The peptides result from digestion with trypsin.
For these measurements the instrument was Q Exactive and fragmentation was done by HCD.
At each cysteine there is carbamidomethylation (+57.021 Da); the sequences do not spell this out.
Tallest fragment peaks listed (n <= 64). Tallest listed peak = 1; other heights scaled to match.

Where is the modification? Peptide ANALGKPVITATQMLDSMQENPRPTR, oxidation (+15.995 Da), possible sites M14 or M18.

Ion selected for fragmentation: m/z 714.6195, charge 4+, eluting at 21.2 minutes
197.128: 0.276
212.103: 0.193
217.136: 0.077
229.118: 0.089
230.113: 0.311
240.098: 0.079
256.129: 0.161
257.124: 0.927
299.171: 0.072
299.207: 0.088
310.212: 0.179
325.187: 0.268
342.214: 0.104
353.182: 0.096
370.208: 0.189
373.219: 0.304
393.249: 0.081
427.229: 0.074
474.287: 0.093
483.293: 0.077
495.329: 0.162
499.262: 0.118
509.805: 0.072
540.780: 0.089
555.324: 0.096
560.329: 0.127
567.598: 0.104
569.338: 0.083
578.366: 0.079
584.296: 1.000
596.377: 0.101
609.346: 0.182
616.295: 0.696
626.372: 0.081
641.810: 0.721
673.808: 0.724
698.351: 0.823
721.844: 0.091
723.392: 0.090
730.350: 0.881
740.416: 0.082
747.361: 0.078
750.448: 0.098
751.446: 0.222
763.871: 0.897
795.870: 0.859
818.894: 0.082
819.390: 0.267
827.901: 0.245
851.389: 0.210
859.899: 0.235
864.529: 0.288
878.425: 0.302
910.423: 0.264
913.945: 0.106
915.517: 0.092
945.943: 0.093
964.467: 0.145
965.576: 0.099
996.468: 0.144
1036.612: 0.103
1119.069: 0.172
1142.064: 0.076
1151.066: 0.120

Modification site M18, peptide ANALGKPVITATQMLDSM[Oxidation]QENPRPTR. Placement on M18 fits y10(2+) at 616.295, y11(2+) at 673.808 and y12(2+) at 730.350; placement on M14 does not.

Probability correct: 0.99
Peaks accounted for: PV internal 197.128; NP internal 212.103; LD internal 229.118; TQ internal 230.113; b3-17 240.098; b3 257.124; NAL internal 299.171; LGK internal 299.207; PVI internal 310.212; a4 342.214; b4-17 353.182; b4 370.208; y3 373.219; b5 427.229; b10-18(2+) 474.287; b10(2+) 483.293; y8(2+) 499.262; b11-18(2+) 509.805; b6 555.324; b12-18(2+) 560.329; b12(2+) 569.338; y10-64(2+) 584.296; y5-17 609.346; y10(2+) 616.295; y5 626.372; y11-64(2+) 641.810; y11(2+) 673.808; y12-64(2+) 698.351; y6-17 723.392; y12(2+) 730.350; y6 740.416; b8 751.446; y13-64(2+) 763.871; y13(2+) 795.870; y14-64(2+) 827.901; y14-17(2+) 851.389; y14(2+) 859.899; b9 864.529; y15-64(2+) 878.425; y15(2+) 910.423; y16-64(2+) 913.945; y16(2+) 945.943; y17-64(2+) 964.467; b10 965.576; y17(2+) 996.468; b11 1036.612; y20-64(2+) 1119.069; y20-18(2+) 1142.064; y20(2+) 1151.066